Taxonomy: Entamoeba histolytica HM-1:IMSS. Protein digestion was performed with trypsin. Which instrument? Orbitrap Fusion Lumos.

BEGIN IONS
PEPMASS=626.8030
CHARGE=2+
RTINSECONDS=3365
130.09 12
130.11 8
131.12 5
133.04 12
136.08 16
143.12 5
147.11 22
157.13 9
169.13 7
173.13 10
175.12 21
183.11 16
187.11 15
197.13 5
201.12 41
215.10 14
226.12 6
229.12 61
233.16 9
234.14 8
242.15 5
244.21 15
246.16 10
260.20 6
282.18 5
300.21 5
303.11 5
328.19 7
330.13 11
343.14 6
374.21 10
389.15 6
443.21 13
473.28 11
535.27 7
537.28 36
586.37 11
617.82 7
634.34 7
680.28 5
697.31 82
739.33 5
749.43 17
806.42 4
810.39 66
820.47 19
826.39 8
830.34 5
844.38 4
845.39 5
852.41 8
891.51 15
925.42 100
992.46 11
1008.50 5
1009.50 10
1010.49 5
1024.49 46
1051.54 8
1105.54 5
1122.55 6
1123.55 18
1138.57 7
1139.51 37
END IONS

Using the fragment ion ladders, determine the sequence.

Charge 2+ and m/z 626.8030 put the neutral mass of the precursor at 1251.591 Da.

Reading the y ions from the C-terminus, with water plus a proton (19.018) as the start:
y1 175.12: +156.10 = R
y2 246.16: +71.04 = A
y3 374.21: +128.05 = Q
y4 537.28: +163.07 = Y
y5 697.31: +160.03 = C(+57.02)
y6 810.39: +113.08 = L/I
y7 925.42: +115.03 = D
y8 1024.49: +99.07 = V
y9 1139.51: +115.02 = D
Difference between MH+ and the last y ion: 113.09 = L/I

With a proton (1.007) as the starting point, the b ladder from the N-terminus reads:
b2 229.12: +228.11 = possibly D + L/I, or E + V, or M + P
b3 328.19: +99.07 = V
b4 443.21: +115.02 = D

The peptide comes out as LDVDLC(cam)YQAR, calculated mass 1251.592 Da. Note that the steps do not separate L from I.

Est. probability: 0.99
Fragment ions: [(175.12, "y(1)"), (246.16, "y(2)"), (374.21, "y(3)"), (537.28, "y(4)"), (697.31, "y(5)"), (810.39, "y(6)"), (925.42, "y(7)"), (1024.49, "y(8)"), (1139.51, "y(9)"), (229.12, "b(2)"), (328.19, "b(3)"), (443.21, "b(4)"), (680.28, "y(5)-NH3"), (201.12, "a(2)"), (187.11, "internal DV-CO"), (215.10, "internal DV"), (330.13, "internal DVD"), (389.15, "internal DLC(cam)"), (133.04, "immonium C(cam)"), (136.08, "immonium Y")]